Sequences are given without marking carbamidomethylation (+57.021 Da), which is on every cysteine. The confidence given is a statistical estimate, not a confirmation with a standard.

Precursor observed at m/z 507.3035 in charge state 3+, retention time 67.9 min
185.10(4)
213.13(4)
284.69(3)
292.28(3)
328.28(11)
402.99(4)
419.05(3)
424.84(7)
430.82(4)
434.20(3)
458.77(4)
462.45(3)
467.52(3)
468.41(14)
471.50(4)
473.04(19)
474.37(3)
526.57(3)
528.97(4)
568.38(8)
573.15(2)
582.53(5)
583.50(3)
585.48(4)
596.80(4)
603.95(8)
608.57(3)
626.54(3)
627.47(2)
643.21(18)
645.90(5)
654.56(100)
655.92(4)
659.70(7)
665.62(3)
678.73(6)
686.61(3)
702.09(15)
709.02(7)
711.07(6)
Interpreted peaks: y5 = 471.50, y6 = 568.38, y7 2+ = 328.28, y12 2+ = 603.95, y14 2+ = 711.07, b2 = 213.13, b12 2+ = 582.53, y14-H2O 2+ = 702.09, b6 or y13 2+ = 654.56
Potential peptides: {"VLTARLPNSPGGPLK": 0.99}
Modifications: none
Molecular formula: C68H118N20O19
Monoisotopic mass: 1518.8882 Da
Error: +0.3 ppm
Intensity explained: 50%
Cleavages seen: 7 of 14
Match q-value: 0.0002
Protein: Methionine aminopeptidase 1 (fma1, O59730)
Residues: 365-379
Organism: Schizosaccharomyces pombe
Neutral mass: 1518.889 Da
Residues whose order the peaks leave open: A4-N8, P13-K15

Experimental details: Sample from Schizosaccharomyces pombe OY26. Recorded for this sample: strain: oy26; material: whole cell lysate; extract: in-gel digest with GluC. Protease: Glu-C. Fragmentation by CID; spectra measured on LTQ Orbitrap Elite. The fragment scans are low resolution (about ±0.5 m/z).